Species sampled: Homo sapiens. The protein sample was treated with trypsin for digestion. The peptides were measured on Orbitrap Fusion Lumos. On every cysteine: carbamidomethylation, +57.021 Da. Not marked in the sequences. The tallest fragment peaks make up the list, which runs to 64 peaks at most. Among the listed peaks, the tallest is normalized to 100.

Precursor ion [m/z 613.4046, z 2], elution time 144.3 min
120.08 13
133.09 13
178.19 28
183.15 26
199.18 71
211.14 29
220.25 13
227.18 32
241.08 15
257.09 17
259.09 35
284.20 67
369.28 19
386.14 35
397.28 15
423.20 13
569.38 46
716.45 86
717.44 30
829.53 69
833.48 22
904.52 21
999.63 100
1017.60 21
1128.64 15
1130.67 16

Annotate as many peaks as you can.
120.08 = imm(F); 183.15 = int. PL-CO; 199.18 = a2; 211.14 = int. PL; 227.18 = b2; 284.20 = b3; 369.28 = a4; 397.28 = b4; 569.38 = y5; 716.45 = y6; 829.53 = y7; 999.63 = y9

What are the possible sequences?
LLGLLFPLLAR
Certainty: high, 99%
Not ruled out: none

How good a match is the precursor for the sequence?
Compared with the calculated m/z (613.4052), the error amounts to -1.0 ppm.

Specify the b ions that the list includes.
b2, b3 and b4.

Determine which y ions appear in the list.
y5, y6, y7 and y9.

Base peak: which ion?
At m/z 999.63 the ion is y9, which denotes the last 9 residues (GLLFPLLAR), charge 1+.